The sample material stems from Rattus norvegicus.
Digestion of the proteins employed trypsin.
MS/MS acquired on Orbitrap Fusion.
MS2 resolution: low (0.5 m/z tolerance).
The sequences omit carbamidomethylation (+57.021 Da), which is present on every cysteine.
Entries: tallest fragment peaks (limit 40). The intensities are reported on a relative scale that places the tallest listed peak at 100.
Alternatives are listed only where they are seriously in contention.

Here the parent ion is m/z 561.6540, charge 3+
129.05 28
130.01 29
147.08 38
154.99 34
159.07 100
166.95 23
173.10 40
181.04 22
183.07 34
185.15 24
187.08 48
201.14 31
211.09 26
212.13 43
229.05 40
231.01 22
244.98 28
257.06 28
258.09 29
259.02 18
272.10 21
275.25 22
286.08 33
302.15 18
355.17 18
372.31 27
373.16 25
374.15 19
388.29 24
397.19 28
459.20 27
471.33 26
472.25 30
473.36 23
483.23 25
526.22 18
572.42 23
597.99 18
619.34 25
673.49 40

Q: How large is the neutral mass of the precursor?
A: It is 1681.940 Da, since (m/z − 1.00728) × 3 gives that value.

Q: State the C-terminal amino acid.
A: K (lysine).

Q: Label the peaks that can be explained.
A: 129.05 = y(1)-H2O+, 147.08 = y(1)+, 159.07 = immonium W, 173.10 = a(2)+, 183.07 = b(2)-H2O+, 201.14 = b(2)+, 257.06 = y(2)-H2O+, 258.09 = y(2)-NH3+, 275.25 = y(2)+, 302.15 = b(3)+, 355.17 = b(4)-H2O+, 388.29 = y(3)+, 459.20 = y(4)+, 483.23 = b(5)-H2O+, 572.42 = y(5)+, 673.49 = y(6)+

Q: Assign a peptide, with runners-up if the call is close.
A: AETAQPLWITLALQK
Assignment confidence: 0.99